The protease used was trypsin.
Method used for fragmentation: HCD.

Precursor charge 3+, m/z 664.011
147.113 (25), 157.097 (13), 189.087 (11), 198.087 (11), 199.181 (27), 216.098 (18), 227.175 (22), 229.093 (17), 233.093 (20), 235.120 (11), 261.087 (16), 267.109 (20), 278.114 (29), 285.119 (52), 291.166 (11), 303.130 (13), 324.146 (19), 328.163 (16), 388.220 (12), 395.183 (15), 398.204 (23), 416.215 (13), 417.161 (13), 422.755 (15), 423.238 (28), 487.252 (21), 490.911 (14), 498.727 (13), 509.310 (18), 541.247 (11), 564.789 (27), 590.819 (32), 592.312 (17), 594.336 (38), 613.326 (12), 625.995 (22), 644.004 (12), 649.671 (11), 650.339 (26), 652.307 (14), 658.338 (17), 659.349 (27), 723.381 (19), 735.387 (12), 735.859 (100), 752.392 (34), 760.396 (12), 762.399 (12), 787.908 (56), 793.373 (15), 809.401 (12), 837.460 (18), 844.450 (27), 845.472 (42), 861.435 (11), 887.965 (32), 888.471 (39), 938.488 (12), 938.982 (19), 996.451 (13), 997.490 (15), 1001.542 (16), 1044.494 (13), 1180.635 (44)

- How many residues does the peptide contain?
  Its length is 19 residues.

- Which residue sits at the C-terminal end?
  K (lysine).

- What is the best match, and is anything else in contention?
  (carb)-ATSLAWHPTHPSTVAVGSK, probability 0.99

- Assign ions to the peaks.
  y1 at 147.11, int VG at 157.10, int TS at 189.09, b2-H2O at 198.09, b2 at 216.10, int HP at 235.12, b3-H2O at 285.12, y3 at 291.17, b3 at 303.13, int WH at 324.15, a4 at 388.22, int AWH at 395.18, b4-H2O at 398.20, b4 at 416.22, y9++ at 423.24, b5 at 487.25, y12++ at 590.82, y17+++ at 592.31, y18+++ at 626.00, y13-H2O++ at 650.34, p-NH3+++ at 658.34, y13++ at 659.35, y14++ at 752.39, y15++ at 787.91, y16++ at 844.45, y9 at 845.47, y17++ at 887.97, y17++ iso1 at 888.47, y18++ at 938.49, y18++ iso1 at 938.98, y12 at 1180.64